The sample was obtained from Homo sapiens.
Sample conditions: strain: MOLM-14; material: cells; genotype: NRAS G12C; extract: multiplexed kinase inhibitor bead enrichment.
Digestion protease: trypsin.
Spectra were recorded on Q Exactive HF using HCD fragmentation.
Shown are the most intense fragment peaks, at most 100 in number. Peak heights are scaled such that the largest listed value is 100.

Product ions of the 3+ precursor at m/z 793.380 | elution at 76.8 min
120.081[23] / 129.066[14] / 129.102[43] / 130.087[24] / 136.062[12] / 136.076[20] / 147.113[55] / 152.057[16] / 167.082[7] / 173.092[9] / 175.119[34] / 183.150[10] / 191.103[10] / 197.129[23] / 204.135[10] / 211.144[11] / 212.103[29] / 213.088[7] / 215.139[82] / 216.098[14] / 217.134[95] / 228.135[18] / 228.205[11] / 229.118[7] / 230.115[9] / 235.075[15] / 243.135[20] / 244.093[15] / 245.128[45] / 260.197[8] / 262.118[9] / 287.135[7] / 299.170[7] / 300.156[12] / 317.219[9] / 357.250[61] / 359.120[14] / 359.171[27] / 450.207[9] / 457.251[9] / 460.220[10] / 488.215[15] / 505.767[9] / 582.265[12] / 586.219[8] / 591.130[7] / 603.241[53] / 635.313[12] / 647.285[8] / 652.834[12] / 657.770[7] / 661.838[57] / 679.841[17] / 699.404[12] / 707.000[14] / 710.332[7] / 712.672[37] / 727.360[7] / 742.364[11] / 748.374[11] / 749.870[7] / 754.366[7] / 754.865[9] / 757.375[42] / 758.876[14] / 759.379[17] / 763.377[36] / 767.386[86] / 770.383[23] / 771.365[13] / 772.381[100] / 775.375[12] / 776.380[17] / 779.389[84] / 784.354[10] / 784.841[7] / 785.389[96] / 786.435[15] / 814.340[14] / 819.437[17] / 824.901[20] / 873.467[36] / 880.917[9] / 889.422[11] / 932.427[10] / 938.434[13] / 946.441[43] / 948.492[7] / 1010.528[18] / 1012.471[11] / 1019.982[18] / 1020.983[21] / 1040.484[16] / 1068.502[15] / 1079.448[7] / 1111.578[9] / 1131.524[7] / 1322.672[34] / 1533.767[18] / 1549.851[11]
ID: EIPFNEDPNPNTHSSGPSTPLK
How sure: very high
Modifications: none | Chemical formula: C103H156N28O37 | Calculated monoisotopic mass: 2377.1186 Da | Backbone bonds with an ion: 15 of 21 | From protein: C2 domain-containing protein 5 (C2CD5, Q86YS7) | Taxon: Homo sapiens | Precursor neutral mass: 2377.118 Da
Fragment matches:
imm(F)	120.081
y1-H2O+	129.102
y1-NH3+	130.087
y1+	147.113
a2+	215.139
b2+	243.135
y2+	260.197
y3+	357.250
internal NED	359.120
internal PFN	359.171
internal PNTH	450.207
internal PFNE	488.215
y10++	505.767
internal PFNED	603.241
y13-H2O++	652.834
y13++	661.838
y7+	699.404
y20+++	712.672
y15-NH3++	758.876
y15-NH3++ iso1	759.379
y15++	767.386
y8+	786.435
y16++	824.901
y9+	873.467
y17++	889.422
y18++	946.441
y10+	1010.528
y19++	1019.982
y20++	1068.502
y11+	1111.578
y13+	1322.672
y15+	1533.767